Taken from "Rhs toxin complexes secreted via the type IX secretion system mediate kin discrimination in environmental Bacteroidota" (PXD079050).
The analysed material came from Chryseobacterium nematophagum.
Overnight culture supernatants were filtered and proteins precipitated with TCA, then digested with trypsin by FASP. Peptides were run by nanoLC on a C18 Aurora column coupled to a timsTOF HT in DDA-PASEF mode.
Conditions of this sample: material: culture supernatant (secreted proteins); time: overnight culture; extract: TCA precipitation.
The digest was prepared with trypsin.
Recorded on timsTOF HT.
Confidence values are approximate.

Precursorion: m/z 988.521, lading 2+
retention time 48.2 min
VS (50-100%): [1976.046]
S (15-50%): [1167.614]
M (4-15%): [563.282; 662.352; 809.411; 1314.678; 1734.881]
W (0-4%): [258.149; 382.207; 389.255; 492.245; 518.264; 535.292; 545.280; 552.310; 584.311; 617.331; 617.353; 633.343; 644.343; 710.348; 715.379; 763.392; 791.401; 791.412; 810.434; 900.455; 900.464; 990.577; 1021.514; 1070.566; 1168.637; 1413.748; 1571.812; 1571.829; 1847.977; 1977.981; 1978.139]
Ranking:
#1 AGLYSAVFPGLGQYYNKK (prob. 99%)
Modified residues: none | Formula: C94H138N22O25 | Monoisotopic mass: 1975.0203 Da | Explained intensity: 38% | Bonds covered: 12 of 17 | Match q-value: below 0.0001 | Measured neutral mass: 1975.027 Da
Assignments:
389.255 → y3
492.245 → b5
535.292 → y4-NH3
545.280 → b6-H2O
552.310 → y4
563.282 → b6
584.311 → y10++
644.343 → b7-H2O
662.352 → b7
715.379 → y5
791.412 → b8-H2O
809.411 → b8
900.455 → y7
1070.566 → y9
1167.614 → y10
1314.678 → y11
1413.748 → y12
1571.829 → y14
1734.881 → y15
1847.977 → y16